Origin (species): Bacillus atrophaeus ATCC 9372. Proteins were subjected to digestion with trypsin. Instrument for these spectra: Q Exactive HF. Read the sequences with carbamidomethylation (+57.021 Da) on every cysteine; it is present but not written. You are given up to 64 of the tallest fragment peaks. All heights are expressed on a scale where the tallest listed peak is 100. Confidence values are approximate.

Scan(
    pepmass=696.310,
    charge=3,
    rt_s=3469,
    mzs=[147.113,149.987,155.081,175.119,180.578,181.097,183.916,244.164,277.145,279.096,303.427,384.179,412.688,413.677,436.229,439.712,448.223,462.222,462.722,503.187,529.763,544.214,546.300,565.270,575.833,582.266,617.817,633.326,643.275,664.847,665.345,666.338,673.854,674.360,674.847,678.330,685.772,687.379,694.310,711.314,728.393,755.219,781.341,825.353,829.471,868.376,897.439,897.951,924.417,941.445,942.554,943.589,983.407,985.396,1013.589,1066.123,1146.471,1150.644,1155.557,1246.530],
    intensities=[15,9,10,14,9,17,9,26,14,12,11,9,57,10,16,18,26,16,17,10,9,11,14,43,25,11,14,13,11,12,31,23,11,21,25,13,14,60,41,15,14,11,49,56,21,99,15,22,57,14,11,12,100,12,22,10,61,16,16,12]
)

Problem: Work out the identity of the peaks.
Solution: {"175.119": "y1 +R", "436.229": "y3 +NF", "565.270": "y4 +E", "694.310": "y5 +E", "781.341": "y6 +S", "868.376": "y7 +S", "983.407": "y8 +D", "1146.471": "y9 +Y", "941.445": "b8", "582.266": "b5-NH3", "711.314": "b6-NH3", "825.353": "b7-NH3", "412.688": "b7-H2O++", "924.417": "b8-NH3", "462.222": "b8-H2O++", "279.096": "internal YD", "544.214": "internal YHEN", "462.722": "b8-H2O++ isotope"}

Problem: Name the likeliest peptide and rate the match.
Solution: QAVYHENVYDSSEENFR
Certainty: 0.99